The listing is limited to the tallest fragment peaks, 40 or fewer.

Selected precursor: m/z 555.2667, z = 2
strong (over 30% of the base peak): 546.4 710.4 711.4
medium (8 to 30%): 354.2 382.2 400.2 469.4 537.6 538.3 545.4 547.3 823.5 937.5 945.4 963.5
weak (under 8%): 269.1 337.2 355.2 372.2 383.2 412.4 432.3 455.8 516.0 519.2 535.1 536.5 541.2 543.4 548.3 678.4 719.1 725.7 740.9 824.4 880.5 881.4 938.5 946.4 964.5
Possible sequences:
1) GDGGLYDWVK (prob. 0.99)
Elemental formula: C51H72N12O16 | Monoisotopic mass: 1108.5189 Da | Intensity explained: 77% | Backbone bonds with an ion: 7 of 9 | Neutral mass: 1108.519 Da | Residues whose order the peaks leave open: G1-D2, W8-V9
Peak assignments:
mz,ion
269.1,b4-H2O
372.2,a5
382.2,b5-H2O
400.2,b5
412.4,y6²⁺
432.3,y3
469.4,y8²⁺
545.4,b6-H2O
546.4,prec-H2O²⁺
547.3,y4
548.3,y4 13C
678.4,b7
710.4,y5
711.4,y5 13C
823.5,y6
824.4,y6 13C
880.5,y7
881.4,y7 13C
937.5,y8
938.5,y8 13C
945.4,b9-H2O
963.5,b9
964.5,b9 13C

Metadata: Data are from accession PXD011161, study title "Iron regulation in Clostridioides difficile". Origin (species): Clostridioides difficile 050-P50-2011. Cells lysed by sonication in urea/thiourea/CHAPS buffer, acetone precipitation, SDS-PAGE with lanes cut into 10 slices, in-gel trypsin digestion; nanoLC (self-packed C18, 80 min acetic acid/acetonitrile gradient) on an Orbitrap Elite. Conditions of this sample: material: cells (cytoplasmic proteome); genotype: wild type; treatment: low iron; dose: 0.2 µM iron; time: exponential growth phase; medium: Clostridium difficile minimal medium (CDMM). Enzyme used for proteolysis: trypsin. Setup: LTQ Orbitrap Elite, CID. Low-resolution MS/MS; allow 0.5 m/z on fragment masses.